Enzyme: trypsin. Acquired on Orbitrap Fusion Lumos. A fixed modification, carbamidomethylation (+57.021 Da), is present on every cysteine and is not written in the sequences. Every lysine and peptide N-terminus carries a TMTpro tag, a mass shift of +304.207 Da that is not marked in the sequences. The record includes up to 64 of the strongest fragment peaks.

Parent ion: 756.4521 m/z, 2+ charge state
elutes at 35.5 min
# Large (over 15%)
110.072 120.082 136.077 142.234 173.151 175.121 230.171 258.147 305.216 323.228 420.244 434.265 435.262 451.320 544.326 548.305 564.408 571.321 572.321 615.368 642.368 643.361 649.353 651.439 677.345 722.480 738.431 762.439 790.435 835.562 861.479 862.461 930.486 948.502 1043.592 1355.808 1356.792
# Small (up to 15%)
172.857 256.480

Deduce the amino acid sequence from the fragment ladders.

The neutral mass is 1510.890 Da for the 2+ precursor at m/z 756.4521.

With water plus a proton (19.018) as the starting point, the y ladder from the C-terminus reads:
y1 451.320: +432.302 = K(+304.21)
y2 564.408: +113.088 = L/I
y3 651.439: +87.031 = S
y4 722.480: +71.041 = A
y5 835.562: +113.082 = L/I
From the last y ion to the intact peptide (MH+): 676.33 = a stretch that the mass alone does not identify

We read the b series from the N-terminus, starting from a proton (1.007):
b1 420.244: +419.237 = D with the terminal +304.21
b2 548.305: +128.061 = Q
b3 677.345: +129.040 = E
b4 790.435: +113.090 = L/I
b5 861.479: +71.044 = A
b6 948.502: +87.023 = S
Subtract the last b ion from the whole peptide (MH+, less water): 545.38 = a gap (could be K(+304.21) + L/I, in either order)

The sequence assigned to this spectrum is DQELASLK, and its computed mass is 1510.885 Da. These steps cannot tell L from I.

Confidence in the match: confident
Peak identities:
y1+ 451.320
y2+ 564.408
y3+ 651.439
y4+ 722.480
y5+ 835.562
b1+ 420.244
b2+ 548.305
b3+ 677.345
b4+ 790.435
b5+ 861.479
b6+ 948.502
b6-H2O+ 930.486
b7-H2O+ 1043.592
a3+ 649.353
a4+ 762.439
whole tag 305.216